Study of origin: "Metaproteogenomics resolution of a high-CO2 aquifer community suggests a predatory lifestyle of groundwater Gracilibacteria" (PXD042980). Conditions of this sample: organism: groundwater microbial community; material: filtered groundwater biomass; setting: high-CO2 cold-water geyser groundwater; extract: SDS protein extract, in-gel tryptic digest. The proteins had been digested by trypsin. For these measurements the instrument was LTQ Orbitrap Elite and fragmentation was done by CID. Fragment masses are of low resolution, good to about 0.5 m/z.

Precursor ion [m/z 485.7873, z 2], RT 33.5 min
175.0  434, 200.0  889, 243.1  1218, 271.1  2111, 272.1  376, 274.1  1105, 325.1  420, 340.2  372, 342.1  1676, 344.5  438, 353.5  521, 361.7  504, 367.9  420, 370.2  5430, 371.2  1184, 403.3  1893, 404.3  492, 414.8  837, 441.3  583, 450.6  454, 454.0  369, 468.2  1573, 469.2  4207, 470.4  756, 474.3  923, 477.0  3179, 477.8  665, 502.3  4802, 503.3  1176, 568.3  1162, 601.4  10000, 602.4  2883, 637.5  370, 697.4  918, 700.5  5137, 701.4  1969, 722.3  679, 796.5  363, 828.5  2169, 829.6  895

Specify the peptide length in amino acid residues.
Its length is 10 residues.

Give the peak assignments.
175.0 = y1 | 274.1 = y2 | 403.3 = y3 | 502.3 = y4 | 601.4 = y5 | 700.5 = y6 | 828.5 = y8 | 414.8 = y8²⁺ | 200.0 = b3 | 271.1 = b4 | 370.2 = b5 | 469.2 = b6 | 568.3 = b7 | 697.4 = b8 | 796.5 = b9 | 243.1 = a4 | 477.0 = p-H2O²⁺ | 371.2 = b5 M+1 | 404.3 = y3 M+1 | 470.4 = b6 M+1 | 503.3 = y4 M+1 | 602.4 = y5 M+1 | 701.4 = y6 M+1 | 829.6 = y8 M+1

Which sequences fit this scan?
AAGAVVVEVR (firm)

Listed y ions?
y1, y2, y3, y4, y5, y6 and y8.

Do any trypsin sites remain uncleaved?
No.

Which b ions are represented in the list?
b3, b4, b5, b6, b7, b8 and b9.

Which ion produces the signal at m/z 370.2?
m/z 370.2 is labelled b5, which refers to the first 5 residues (AAGAV), charge 1+.